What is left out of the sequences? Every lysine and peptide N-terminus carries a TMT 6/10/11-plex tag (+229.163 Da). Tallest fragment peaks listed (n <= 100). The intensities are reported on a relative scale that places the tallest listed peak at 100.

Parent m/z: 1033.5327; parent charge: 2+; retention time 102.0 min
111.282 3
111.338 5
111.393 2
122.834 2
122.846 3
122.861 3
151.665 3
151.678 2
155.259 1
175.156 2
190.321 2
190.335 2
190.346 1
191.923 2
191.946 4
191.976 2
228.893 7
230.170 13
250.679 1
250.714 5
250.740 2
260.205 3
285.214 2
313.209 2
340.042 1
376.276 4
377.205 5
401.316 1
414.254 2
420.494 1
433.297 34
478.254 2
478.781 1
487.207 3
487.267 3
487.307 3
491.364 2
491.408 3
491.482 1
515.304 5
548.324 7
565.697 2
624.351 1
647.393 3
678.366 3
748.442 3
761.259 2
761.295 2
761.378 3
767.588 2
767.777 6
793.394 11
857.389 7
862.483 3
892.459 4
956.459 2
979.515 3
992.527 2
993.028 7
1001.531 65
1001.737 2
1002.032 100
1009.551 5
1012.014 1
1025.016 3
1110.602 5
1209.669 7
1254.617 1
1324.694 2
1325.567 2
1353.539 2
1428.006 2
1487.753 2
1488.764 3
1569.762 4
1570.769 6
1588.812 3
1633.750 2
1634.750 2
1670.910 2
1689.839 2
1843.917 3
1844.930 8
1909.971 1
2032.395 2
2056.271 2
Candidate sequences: {"M[Oxidation]TTYDVTFNTVDGK": 0.99}
Mods: oxidation on M1; Calculated mass: 2065.0444 Da; Precursor error: +3.1 ppm; Share of listed intensity explained: 70%; Neutral mass: 2065.051 Da; Order taken from the database: none
Assigned peaks:
230.170 tag ion
376.276 y1
377.205 b1
414.254 b2-CH4SO
433.297 y2
478.254 b2
515.304 b3-CH4SO
548.324 y3
647.393 y4
678.366 b4-CH4SO
748.442 y5
793.394 b5-CH4SO
857.389 b5
862.483 y6
892.459 b6-CH4SO
956.459 b6
992.527 y7-NH3
1001.531 p-CH4SO 2+
1002.032 p-CH4SO 2+ iso1
1009.551 y7
1025.016 p-NH3 2+
1110.602 y8
1209.669 y9
1254.617 b9-CH4SO
1324.694 y10
1487.753 y11
1569.762 b12-CH4SO
1570.769 b12-CH4SO iso1
1588.812 y12
1633.750 b12
1634.750 b12 iso1
1689.839 y13

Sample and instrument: Sample species: Lacticaseibacillus rhamnosus. The sample: strain: BS-Pro-8 (KCTC 15876BP); material: bacterial vesicles (extracellular vesicles and cell-derived vesicles, pooled); method: TMT 6-plex, nano-LC C18, Orbitrap Exploris 480; tmt channels: extracellular vesicles and cell-derived vesicles. Digestion was done with trypsin. Precursors were fragmented using HCD.